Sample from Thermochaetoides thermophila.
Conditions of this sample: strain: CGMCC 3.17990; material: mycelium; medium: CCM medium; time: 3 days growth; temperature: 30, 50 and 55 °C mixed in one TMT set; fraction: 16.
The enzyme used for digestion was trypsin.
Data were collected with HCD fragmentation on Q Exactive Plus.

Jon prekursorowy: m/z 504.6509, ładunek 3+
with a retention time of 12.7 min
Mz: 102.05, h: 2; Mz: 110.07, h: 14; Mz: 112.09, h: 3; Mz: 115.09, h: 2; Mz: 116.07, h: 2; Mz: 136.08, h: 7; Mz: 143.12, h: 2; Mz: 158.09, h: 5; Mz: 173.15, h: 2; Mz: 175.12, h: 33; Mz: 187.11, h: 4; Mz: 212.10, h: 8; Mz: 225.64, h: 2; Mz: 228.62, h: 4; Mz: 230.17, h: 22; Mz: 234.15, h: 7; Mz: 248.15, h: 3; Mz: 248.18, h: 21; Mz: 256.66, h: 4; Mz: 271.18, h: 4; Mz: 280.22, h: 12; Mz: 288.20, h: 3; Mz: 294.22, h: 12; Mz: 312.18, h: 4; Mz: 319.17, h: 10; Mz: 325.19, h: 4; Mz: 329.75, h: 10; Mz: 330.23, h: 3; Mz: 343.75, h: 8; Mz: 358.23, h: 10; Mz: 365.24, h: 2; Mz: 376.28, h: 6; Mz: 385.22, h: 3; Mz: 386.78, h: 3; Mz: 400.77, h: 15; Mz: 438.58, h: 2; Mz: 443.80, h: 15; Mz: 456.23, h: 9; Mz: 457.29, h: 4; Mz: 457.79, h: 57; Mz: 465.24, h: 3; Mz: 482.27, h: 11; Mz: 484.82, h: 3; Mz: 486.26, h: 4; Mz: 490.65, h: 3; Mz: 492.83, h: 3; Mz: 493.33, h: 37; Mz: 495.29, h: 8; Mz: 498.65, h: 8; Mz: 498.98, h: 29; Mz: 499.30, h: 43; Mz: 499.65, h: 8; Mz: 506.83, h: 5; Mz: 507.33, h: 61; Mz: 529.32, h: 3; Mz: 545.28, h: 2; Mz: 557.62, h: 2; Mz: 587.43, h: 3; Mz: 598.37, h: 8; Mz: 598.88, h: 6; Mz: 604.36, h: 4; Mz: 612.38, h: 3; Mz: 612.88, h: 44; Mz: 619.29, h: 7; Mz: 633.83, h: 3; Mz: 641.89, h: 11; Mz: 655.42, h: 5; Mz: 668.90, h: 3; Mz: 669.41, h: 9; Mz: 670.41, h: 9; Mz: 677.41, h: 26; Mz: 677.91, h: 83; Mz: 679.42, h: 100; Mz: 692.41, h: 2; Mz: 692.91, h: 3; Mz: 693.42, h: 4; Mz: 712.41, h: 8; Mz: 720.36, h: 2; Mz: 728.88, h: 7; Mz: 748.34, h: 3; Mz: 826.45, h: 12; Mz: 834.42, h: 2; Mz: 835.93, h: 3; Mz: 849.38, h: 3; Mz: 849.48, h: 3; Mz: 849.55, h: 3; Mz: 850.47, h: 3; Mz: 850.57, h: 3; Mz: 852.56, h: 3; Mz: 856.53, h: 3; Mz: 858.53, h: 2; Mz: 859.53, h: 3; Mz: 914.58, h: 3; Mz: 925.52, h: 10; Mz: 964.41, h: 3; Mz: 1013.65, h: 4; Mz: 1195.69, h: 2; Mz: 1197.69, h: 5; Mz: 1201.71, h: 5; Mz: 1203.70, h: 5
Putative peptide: [TMT6plex]-K[TMT6plex]VNNVPNIR
Estimated confidence: 0.99
Not ruled out: none close
Modifications: a TMT 6/10/11-plex tag on the N-terminus and a TMT 6/10/11-plex tag on K1 | Formula: C61[13C]8H120N18[15N]2O17 | Precursor mass error: -2.7 ppm | Species: Chaetomium thermophilum
Marked peaks: 507.33 b5²⁺ | 457.79 b4²⁺ | 612.88 b7²⁺ | 499.30 y4 | 175.12 y1 | 498.98 precursor-NH3³⁺ | 230.17 intact tag | 400.77 b3²⁺ | 294.22 b1²⁺ | 826.45 y7 | 482.27 y4-NH3 | 925.52 y8 | 669.41 b8²⁺ | 343.75 b2²⁺ | 598.37 y5 | 712.41 y6 | 498.65 precursor-H2O³⁺ | 158.09 y1-NH3 | 604.36 b7-NH3²⁺ | 271.18 y2-NH3 | 1013.65 b5 | 325.19 internal-PNI | 914.58 b4 | 385.22 y3-NH3 | 112.09 imm. R-NH3 | 587.43 b1 | 288.20 y2